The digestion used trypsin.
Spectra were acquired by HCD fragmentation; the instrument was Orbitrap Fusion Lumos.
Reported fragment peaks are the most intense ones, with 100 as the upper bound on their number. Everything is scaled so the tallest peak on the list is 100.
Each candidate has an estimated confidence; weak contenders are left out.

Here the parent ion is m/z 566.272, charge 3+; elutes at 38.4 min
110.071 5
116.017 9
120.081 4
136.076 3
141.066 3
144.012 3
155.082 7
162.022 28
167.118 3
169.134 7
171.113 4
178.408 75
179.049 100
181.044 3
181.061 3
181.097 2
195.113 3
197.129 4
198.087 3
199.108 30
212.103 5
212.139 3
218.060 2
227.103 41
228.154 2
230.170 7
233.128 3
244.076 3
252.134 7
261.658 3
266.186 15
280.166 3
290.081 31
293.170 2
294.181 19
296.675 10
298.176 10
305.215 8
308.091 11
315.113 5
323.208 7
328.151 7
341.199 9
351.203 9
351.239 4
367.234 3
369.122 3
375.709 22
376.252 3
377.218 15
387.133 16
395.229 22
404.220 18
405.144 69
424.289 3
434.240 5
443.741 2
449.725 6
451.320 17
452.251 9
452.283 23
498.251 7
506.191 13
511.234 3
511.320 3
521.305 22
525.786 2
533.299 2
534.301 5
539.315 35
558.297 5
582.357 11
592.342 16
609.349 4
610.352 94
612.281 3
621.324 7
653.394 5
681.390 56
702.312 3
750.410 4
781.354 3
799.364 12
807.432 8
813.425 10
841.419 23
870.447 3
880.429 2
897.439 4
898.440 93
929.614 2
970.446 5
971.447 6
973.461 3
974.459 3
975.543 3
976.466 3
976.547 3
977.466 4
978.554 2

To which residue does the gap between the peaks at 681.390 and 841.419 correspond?
With a residue mass of 160.031, cysteine (C) with carbamidomethylation matches the gap of 160.029.

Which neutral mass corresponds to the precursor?
1695.794 Da, the result of (m/z minus 1.00728) times 3.

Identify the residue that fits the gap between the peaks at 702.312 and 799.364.
Here the gap is 97.052, a match for proline (P) with its residue mass of 97.053.

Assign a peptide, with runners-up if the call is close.
(tmtpro)-FSAAC(cam)GPPVTPEC(cam)
ID confidence: high
Not ruled out: none in contention

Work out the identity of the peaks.
179.049: y1
308.091: y2
405.144: y3
506.191: y4
702.312: y6
799.364: y7
452.283: b1
539.315: b2
610.352: b3
681.390: b4
841.419: b5
898.440: b6
290.081: y2-H2O
387.133: y3-H2O
781.354: y7-H2O
521.305: b2-H2O
592.342: b3-H2O
880.429: b6-H2O
424.289: a1
511.320: a2
582.357: a3
653.394: a4
813.425: a5
870.447: a6
155.082: int GP
167.118: int PP-CO
169.134: int PV-CO
171.113: int TP-CO
181.097: int TP-H2O
195.113: int PP
197.129: int PV
199.108: int TP
218.060: int C(cam)G
227.103: int PE
252.134: int GPP
280.166: int PVT-H2O
294.181: int PPV
298.176: int PVT
315.113: int C(cam)GP
328.151: int TPE
351.203: int GPPV
395.229: int PPVT
621.324: int PPVTPE
120.081: imm(F)
305.215: whole tag